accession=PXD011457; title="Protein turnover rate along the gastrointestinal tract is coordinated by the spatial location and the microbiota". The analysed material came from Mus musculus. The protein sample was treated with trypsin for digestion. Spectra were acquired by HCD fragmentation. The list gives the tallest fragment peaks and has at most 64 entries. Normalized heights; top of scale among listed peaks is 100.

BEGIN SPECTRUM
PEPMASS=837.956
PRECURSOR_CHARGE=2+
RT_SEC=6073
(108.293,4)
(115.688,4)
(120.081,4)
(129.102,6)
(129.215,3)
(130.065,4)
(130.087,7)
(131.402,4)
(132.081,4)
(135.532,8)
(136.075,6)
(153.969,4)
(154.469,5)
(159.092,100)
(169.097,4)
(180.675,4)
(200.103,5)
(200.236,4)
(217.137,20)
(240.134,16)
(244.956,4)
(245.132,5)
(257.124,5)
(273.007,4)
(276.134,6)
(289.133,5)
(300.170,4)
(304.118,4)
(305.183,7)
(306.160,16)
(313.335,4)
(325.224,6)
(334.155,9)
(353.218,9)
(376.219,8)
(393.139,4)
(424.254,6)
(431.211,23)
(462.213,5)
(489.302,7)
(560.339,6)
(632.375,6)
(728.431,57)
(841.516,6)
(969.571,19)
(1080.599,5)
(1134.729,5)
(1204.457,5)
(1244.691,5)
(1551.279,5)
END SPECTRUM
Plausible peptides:
- MLWFQGAIPAAIASAK	confident
Formula: C79H123N19O19S
Monoisotopic mass: 1673.8963 Da
Share of listed intensity explained: 77%
Backbone bonds with an ion: 9 of 15
Protein match: UBX domain-containing protein 4 (Ubxn4, Q8VCH8)
Organism: Mus musculus
Residues whose order the peaks leave open: M1-L2, F4-Q5, G6-A7, P9-A10, S14-K16
Fragment ions:
y3 305.183
y4 376.219
y5 489.302
y6 560.339
y8 728.431
y9 841.516
y11 969.571
y13 1244.691
b2 245.132
b3 431.211
y1-H2O 129.102
y1-NH3 130.087
y12-NH3 1080.599
a2 217.137
internal PA 169.097
internal PAA 240.134
internal QGA 257.124
internal FQ 276.134
internal LW 300.170
internal WF-CO 306.160
internal WF 334.155
internal AIPA 353.218
internal PAAIA 424.254
internal WFQ 462.213
imm. F 120.081
imm. W 159.092